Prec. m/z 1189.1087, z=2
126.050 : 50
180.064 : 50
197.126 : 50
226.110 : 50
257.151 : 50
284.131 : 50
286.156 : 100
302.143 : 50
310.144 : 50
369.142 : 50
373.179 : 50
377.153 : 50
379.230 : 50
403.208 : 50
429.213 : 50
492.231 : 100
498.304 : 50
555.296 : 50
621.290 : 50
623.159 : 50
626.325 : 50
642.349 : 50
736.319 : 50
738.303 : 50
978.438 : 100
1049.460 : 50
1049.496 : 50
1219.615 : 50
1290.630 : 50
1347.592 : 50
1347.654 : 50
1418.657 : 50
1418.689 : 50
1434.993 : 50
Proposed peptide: FGVSATPTVVAGAAVAGGATAESEEK, 60%
Peak assignments:
b3-H2O+	286.16
y4+	492.23
y10+	978.44
y11+	1049.46
y14+	1290.63
y15+	1347.65
y16+	1418.69

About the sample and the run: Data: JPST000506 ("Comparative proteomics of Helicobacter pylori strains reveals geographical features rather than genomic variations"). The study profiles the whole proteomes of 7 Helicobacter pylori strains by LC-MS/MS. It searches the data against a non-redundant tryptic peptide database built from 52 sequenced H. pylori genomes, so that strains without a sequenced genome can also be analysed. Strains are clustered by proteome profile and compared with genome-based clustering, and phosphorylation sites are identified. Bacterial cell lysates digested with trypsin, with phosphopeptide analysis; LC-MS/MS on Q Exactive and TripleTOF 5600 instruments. Conditions of this sample: organism: Helicobacter pylori. Proteins were subjected to digestion with trypsin.